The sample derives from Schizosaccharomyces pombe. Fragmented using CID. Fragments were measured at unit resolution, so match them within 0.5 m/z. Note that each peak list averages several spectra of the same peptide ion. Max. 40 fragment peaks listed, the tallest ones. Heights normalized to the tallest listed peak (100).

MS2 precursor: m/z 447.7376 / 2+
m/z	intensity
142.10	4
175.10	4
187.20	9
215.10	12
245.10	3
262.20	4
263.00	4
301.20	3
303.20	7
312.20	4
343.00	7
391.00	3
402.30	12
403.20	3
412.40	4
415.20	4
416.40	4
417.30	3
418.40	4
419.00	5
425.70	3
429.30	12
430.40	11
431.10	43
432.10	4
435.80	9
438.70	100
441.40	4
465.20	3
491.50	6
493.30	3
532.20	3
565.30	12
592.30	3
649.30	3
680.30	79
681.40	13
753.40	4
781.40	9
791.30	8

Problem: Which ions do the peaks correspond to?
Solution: 175.10 is y1 +R, 303.20 is y2 +Q, 402.30 is y3 +V, 565.30 is y4 +Y, 680.30 is y5 +D, 781.40 is y6 +T, 215.10 is b2 +LT, 493.30 is b4 +DY, 592.30 is b5 +V, 312.20 is b3-H2O, 187.20 is a2, 465.20 is a4, 438.70 is prec-H2O++, 403.20 is y3 M+1, 681.40 is y5 M+1

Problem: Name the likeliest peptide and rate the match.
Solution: LTDYVQR
ID confidence: 0.99
Not ruled out: none in contention

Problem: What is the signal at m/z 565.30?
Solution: The identity of the m/z 565.30 peak is y4: the last 4 residues (YVQR), charge 1+.